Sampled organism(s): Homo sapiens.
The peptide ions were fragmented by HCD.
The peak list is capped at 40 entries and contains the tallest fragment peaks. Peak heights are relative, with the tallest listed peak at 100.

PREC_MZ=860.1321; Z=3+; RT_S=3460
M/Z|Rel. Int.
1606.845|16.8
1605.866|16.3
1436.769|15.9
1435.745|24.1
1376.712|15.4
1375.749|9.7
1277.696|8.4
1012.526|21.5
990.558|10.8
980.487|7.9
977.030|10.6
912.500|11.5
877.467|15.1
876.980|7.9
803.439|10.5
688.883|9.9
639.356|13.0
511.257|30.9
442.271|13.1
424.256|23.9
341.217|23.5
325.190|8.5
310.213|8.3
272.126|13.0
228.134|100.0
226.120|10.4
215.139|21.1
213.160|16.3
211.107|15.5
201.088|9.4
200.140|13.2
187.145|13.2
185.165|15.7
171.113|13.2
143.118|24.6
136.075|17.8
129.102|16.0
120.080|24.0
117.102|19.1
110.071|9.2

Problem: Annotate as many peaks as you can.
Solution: 110.071 -> immonium H, 120.080 -> immonium F, 143.118 -> int GI-CO, 171.113 -> int GI, 187.145 -> int LT-CO, 200.140 -> a2, 201.088 -> int AE, 211.107 -> b2-NH3, 215.139 -> int LT, 228.134 -> b2, 272.126 -> int AEA, 341.217 -> b3, 424.256 -> b4-H2O, 442.271 -> b4, 511.257 -> y4, 639.356 -> y5, 803.439 -> y15²⁺, 876.980 -> y16²⁺, 912.500 -> y17²⁺, 990.558 -> y8, 1012.526 -> y19²⁺, 1277.696 -> y11, 1435.745 -> y13, 1605.866 -> y15

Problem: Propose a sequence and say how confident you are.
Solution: VQLTIAEAFGISASSLHLTKPTFF
Certainty: secure, 99%